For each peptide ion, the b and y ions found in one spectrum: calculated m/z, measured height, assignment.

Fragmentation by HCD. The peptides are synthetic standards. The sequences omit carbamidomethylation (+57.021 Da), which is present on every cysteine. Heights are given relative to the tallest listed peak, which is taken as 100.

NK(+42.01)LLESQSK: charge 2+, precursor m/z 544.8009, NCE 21
<pre>
147.113, 4 (y1)
234.145, 6 (y2)
285.156, 91 (b2)
362.203, 1 (y3)
398.240, 35 (b3)
449.235, 17 (y4)
487.779, 15 (y8++)
511.324, 12 (b4)
578.278, 31 (y5)
640.366, 7 (b5)
691.362, 56 (y6)
804.446, 100 (y7)
855.457, 1 (b7)
942.489, 2 (b8)
</pre>

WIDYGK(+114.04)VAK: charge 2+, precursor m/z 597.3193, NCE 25
<pre>
147.113, 4 (y1)
218.150, 4 (y2)
300.171, 19 (b2)
317.218, 2 (y3)
415.198, 7 (b3)
447.738, 1 (y7++)
504.280, 1 (y8++)
559.356, 2 (y4)
578.261, 2 (b4)
616.378, 11 (y5)
779.441, 16 (y6)
877.420, 2 (b6)
894.468, 100 (y7)
976.489, 2 (b7)
1007.552, 17 (y8)
1047.526, 2 (b8)
</pre>

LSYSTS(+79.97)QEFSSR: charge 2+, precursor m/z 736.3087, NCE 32
<pre>
175.119, 78 (y1)
201.123, 72 (b2)
262.151, 33 (y2)
349.183, 85 (y3)
496.251, 100 (y4)
625.294, 79 (y5)
753.353, 65 (y6)
920.351, 48 (y7)
1108.431, 92 (y9)
</pre>

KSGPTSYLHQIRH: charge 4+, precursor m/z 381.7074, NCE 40
<pre>
137.081, 6 (b3++)
156.077, 43 (y1)
216.134, 4 (b2)
273.156, 46 (b3)
277.164, 37 (y4++)
312.178, 13 (y2)
345.693, 47 (y5++)
370.208, 5 (b4)
402.235, 8 (y6++)
425.262, 25 (y3)
471.256, 2 (b5)
483.767, 3 (y7++)
527.283, 3 (y8++)
553.320, 100 (y4)
558.288, 1 (b6)
577.807, 1 (y9++)
690.379, 40 (y5)
803.464, 11 (y6)
966.527, 2 (y7)
</pre>

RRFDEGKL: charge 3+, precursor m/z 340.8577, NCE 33
<pre>
132.102, 15 (y1)
157.108, 5 (b2++)
159.113, 1 (y3++)
230.643, 1 (b3++)
260.197, 2 (y2)
288.156, 100 (b4++)
313.210, 2 (b2)
352.677, 24 (b5++)
381.188, 25 (b6++)
445.236, 14 (b7++)
460.278, 2 (b3)
575.305, 2 (b4)
761.369, 3 (b6)
</pre>

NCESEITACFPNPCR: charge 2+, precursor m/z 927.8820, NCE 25
<pre>
175.119, 5 (y1)
275.081, 26 (b2)
404.123, 20 (b3)
432.202, 31 (y3)
491.155, 9 (b4)
546.245, 5 (y4)
620.198, 22 (b5)
643.298, 69 (y5)
733.282, 22 (b6)
790.366, 41 (y6)
834.330, 12 (b7)
870.861, 4 (y14++)
905.367, 11 (b8)
950.397, 50 (y7)
1021.434, 44 (y8)
1065.398, 7 (b9)
1122.482, 100 (y9)
1212.466, 8 (b10)
1235.566, 29 (y10)
1364.609, 10 (y11)
1423.562, 6 (b12)
1451.641, 23 (y12)
1580.683, 11 (y13)
</pre>

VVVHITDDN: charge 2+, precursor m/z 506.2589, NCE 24
<pre>
133.061, 68 (y1)
199.144, 41 (b2)
248.088, 20 (y2)
298.213, 1 (b3)
363.115, 8 (y3)
382.719, 2 (b7++)
435.271, 16 (b4)
440.232, 10 (b8++)
464.162, 6 (y4)
548.355, 20 (b5)
577.246, 4 (y5)
649.403, 22 (b6)
714.305, 6 (y6)
764.430, 27 (b7)
813.374, 56 (y7)
879.457, 100 (b8)
912.442, 14 (y8)
</pre>

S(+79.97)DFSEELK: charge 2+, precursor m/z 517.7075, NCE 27
<pre>
147.113, 29 (y1)
260.197, 24 (y2)
283.033, 4 (b2)
376.695, 17 (y6++)
389.239, 8 (y3)
430.101, 5 (b3)
605.314, 100 (y5)
752.383, 33 (y6)
867.409, 14 (y7)
</pre>

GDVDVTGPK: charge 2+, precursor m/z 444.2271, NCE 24
<pre>
173.056, 15 (b2)
244.166, 3 (y2)
272.124, 6 (b3)
301.187, 9 (y3)
358.203, 20 (y7++)
387.151, 4 (b4)
402.235, 14 (y4)
415.716, 1 (y8++)
486.219, 1 (b5)
501.303, 26 (y5)
616.330, 100 (y6)
715.398, 46 (y7)
</pre>

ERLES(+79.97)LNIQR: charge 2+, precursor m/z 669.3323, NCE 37
<pre>
175.119, 100 (y1)
286.151, 53 (b2)
303.178, 20 (y2)
399.235, 11 (b3)
416.262, 20 (y3)
528.278, 20 (b4)
530.305, 21 (y4)
604.811, 9 (y9++)
643.389, 27 (y5)
922.403, 11 (b7)
</pre>

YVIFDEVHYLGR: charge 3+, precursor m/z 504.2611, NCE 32
<pre>
175.119, 7 (y1)
232.140, 17 (y2)
263.139, 50 (b2)
323.177, 31 (y5++)
345.224, 22 (y3)
372.711, 13 (y6++)
437.233, 13 (y7++)
494.746, 43 (y8++)
508.288, 62 (y4)
568.280, 100 (y9++)
624.822, 52 (y10++)
645.347, 99 (y5)
674.356, 4 (y11++)
744.415, 32 (y6)
873.458, 24 (y7)
988.485, 65 (y8)
1135.553, 30 (y9)
</pre>